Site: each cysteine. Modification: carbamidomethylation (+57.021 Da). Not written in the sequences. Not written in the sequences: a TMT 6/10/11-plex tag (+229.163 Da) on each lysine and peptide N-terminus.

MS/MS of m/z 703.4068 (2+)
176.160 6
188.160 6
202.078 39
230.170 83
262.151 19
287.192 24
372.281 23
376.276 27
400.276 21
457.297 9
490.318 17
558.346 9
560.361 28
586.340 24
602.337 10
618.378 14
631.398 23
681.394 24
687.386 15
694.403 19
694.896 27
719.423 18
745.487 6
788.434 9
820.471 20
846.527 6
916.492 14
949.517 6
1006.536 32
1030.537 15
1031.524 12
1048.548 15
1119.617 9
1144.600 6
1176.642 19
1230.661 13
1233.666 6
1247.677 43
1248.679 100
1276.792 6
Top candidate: GIGETTQNK (confident)
Mods: only the fixed ones; Chemical formula: C54[13C]8H106N14[15N]2O20; Precursor mass error: +0.9 ppm; Intensity explained: 53%; Backbone bonds with an ion: 8 of 8; Precursor neutral mass: 1404.799 Da; Residues whose order the peaks leave open: none
Ions assigned:
176.160 6 ?
188.160 6 ?
202.078 39 ?
230.170 83 cleaved tag
262.151 19 ?
287.192 24 b(1)
372.281 23 a(2)
376.276 27 y(1)
400.276 21 b(2)
457.297 9 b(3)
490.318 17 y(2)
558.346 9 a(4)
560.361 28 ?
586.340 24 b(4)
602.337 10 ?
618.378 14 y(3)
631.398 23 ?
681.394 24 ?
687.386 15 b(5)
694.403 19 prec-H2O++
694.896 27 prec-NH3++
719.423 18 y(4)
745.487 6 ?
788.434 9 b(6)
820.471 20 y(5)
846.527 6 ?
916.492 14 b(7)
949.517 6 y(6)
1006.536 32 y(7)
1030.537 15 b(8)
1031.524 12 ?
1048.548 15 ?
1119.617 9 y(8)
1144.600 6 ?
1176.642 19 ?
1230.661 13 ?
1233.666 6 ?
1247.677 43 ?
1248.679 100 ?
1276.792 6 ?

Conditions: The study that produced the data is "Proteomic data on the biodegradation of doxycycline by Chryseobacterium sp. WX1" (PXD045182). Taxonomy: Chryseobacterium sp. P567. Conditions of this sample: strain: WX1; material: cells; time: 24 h; medium: doxycycline degradation medium. Enzymatic digestion was performed using trypsin. Fragment spectra were generated by HCD and measured on Orbitrap Exploris 480.